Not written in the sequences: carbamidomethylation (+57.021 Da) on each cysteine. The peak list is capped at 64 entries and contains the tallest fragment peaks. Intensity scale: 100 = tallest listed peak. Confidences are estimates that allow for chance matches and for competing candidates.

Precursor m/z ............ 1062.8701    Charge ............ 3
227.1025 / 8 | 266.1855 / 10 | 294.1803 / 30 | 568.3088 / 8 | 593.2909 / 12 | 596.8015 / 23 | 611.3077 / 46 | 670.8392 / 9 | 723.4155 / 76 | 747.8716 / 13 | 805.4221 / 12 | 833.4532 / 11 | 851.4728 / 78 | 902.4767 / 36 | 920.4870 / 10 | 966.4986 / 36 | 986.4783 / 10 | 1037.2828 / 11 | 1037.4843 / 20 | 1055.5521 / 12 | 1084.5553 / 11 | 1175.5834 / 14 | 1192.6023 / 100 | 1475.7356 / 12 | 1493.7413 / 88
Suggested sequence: SETPPVPPPPPYLASYPGFPEN(deam)GAPGPPISR (probable, 90%)
Modified residues: deamidation on N22; Calculated mass: 3185.5710 Da; Error: +5.5 ppm; Bonds covered: 8 of 30; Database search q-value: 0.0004; Species: Homo sapiens
Ions assigned: [(227.1025, "PE internal"), (294.1803, "PPV internal"), (593.2909, "b6-H2O"), (596.8015, "y12++"), (611.3077, "b6"), (723.4155, "y7"), (805.4221, "b8"), (833.4532, "y9-H2O"), (851.4728, "y9"), (902.4767, "b9"), (966.4986, "y10"), (1037.4843, "y20-NH3++"), (1175.5834, "y12-NH3"), (1192.6023, "y12"), (1475.7356, "y15-H2O"), (1493.7413, "y15")]

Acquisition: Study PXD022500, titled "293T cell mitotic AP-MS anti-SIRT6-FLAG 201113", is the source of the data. Species of origin: Homo sapiens. The sample was digested using trypsin. Instrument = Q Exactive HF; fragmentation = HCD.